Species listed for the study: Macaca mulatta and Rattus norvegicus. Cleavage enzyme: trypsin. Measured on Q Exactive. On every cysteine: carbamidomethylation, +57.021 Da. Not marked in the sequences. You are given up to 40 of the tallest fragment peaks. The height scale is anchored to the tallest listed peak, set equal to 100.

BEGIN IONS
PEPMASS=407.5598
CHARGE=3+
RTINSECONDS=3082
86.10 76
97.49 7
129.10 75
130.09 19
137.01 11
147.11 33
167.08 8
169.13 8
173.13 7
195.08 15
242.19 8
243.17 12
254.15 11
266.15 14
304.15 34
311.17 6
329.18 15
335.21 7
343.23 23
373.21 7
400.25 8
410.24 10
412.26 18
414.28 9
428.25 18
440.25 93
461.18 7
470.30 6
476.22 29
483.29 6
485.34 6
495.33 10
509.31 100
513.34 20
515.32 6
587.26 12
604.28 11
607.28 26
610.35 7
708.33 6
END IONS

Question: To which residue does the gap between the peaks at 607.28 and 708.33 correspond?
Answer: Here the gap is 101.05, a match for threonine (T) with its residue mass of 101.05.

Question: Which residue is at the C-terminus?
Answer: Lysine (K)

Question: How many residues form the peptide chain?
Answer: The peptide is 11 residues long.

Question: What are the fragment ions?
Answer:
- 509.31: y5-H3PO4
- 86.10: imm(L/I)
- 129.10: y1-H2O
- 304.15: y5++
- 147.11: y1
- 607.28: y5
- 343.23: y3
- 513.34: b5
- 130.09: y1-NH3
- 412.26: y4-H3PO4
- 495.33: b5-H2O
- 242.19: b2
- 400.25: int(KATV)
- 610.35: y6-H3PO4
- 373.21: int(ATVT)
- 461.18: int(PS[+79.9663]PV)
- 708.33: y6
- 485.34: a5

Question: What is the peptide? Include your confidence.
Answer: LKATVTPS[+79.9663]PVK [high]